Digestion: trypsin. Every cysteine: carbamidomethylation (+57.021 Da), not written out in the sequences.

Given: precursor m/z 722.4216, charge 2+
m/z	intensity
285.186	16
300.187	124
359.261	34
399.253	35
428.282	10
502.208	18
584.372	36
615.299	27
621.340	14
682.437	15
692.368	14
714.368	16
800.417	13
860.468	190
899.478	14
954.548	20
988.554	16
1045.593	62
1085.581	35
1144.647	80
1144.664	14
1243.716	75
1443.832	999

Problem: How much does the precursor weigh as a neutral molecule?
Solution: Neutral mass: 1442.829 Da; formula: (m/z − 1.00728) × 2.

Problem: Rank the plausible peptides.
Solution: SLVVGKPAAMMLVK - 0.99

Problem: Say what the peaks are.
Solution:
1443.832: precursor
860.468: y8
300.187: b3
1243.716: y12
1045.593: y10
584.372: b6
1085.581: b11
399.253: b4
359.261: y3
615.299: PAAMML internal
954.548: b10
502.208: PAAMM internal
988.554: y9
621.340: y5
1144.664: y11
692.368: y6